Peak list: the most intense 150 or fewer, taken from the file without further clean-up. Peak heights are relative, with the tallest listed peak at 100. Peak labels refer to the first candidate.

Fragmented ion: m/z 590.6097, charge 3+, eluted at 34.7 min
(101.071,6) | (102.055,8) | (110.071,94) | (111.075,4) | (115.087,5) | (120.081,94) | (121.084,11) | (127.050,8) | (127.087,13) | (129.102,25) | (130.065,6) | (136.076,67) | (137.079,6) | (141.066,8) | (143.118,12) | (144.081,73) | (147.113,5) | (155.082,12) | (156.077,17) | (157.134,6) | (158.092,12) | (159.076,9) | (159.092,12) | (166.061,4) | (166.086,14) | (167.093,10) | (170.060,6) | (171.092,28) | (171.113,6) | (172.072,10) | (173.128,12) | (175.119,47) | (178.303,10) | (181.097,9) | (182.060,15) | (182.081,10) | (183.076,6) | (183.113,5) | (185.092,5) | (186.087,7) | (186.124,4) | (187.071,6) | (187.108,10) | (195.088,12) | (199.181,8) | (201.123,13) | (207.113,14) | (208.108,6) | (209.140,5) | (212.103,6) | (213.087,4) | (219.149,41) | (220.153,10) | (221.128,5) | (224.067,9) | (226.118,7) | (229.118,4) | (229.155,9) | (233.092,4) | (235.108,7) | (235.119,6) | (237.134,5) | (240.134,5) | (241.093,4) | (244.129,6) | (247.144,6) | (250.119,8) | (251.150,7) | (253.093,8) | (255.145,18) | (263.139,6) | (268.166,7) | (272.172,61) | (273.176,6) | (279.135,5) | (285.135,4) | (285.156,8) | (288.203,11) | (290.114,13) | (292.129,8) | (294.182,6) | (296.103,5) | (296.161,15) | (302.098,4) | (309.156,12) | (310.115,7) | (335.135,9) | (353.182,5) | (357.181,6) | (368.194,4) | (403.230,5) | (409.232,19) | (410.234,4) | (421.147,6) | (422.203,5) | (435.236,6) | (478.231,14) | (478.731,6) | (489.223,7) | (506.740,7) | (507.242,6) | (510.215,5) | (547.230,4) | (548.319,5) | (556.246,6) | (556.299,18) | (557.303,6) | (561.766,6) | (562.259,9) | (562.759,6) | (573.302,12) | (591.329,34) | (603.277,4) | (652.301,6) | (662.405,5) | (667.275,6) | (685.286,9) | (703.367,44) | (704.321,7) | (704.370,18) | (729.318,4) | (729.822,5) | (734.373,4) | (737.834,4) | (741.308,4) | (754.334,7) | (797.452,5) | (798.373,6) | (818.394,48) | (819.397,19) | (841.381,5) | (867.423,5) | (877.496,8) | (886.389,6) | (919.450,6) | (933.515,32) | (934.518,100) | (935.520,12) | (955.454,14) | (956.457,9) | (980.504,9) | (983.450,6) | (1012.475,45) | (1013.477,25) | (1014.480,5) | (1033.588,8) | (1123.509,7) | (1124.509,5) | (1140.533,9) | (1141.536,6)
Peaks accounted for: 175.119 y1, 272.172 y2, 409.232 y3, 556.299 y4, 703.367 y5, 818.394 y6, 955.454 y7, 478.231 y7 2+, 1012.475 y8, 506.740 y8 2+, 1140.533 y9, 652.301 y10 2+, 737.834 y12 2+, 183.076 b2, 296.161 b3, 353.182 b4, 158.092 y1-NH3, 255.145 y2-NH3, 1123.509 y9-NH3, 561.766 y9-H2O 2+, 562.259 y9-NH3 2+, 729.318 y12-NH3 2+, 279.135 b3-NH3, 155.082 a2, 268.166 a3, 143.118 int LG-CO, 167.093 int GH-CO, 171.113 int LG, 172.072 int GN, 186.087 int QG, 195.088 int GH, 235.119 int HP, 253.093 int HD, 285.135 int FH, 285.156 int LGN, 292.129 int YQ, 310.115 int GHD, 335.135 int GNY, 547.230 int HDFF, 101.071 imm Q, 110.071 imm H, 120.081 imm F, 136.076 imm Y, 111.075 imm H 13C, 121.084 imm F 13C, 137.079 imm Y 13C, 273.176 y2 13C, 410.234 y3 13C, 478.731 y7 2+ 13C, 507.242 y8 2+ 13C, 557.303 y4 13C, 562.759 y9-NH3 2+ 13C, 704.370 y5 13C, 729.822 y12-NH3 2+ 13C, 819.397 y6 13C, 956.457 y7 13C, 1013.477 y8 13C, 1014.480 y8 13C2, 1124.509 y9-NH3 13C, 1141.536 y9 13C
Best hit: [-17.0265]-QALGNYQGHDFFHPR
Assignment confidence: firm, 99%
Competing matches: none found
Chemical formula: C81H108N24O22 | Calculated monoisotopic mass: 1768.8070 Da | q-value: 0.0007

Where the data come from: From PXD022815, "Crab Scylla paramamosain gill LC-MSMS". The analysed material came from Scylla paramamosain. The proteins underwent trypsin digestion. Instrument: Orbitrap Fusion Lumos (fragmentation by HCD).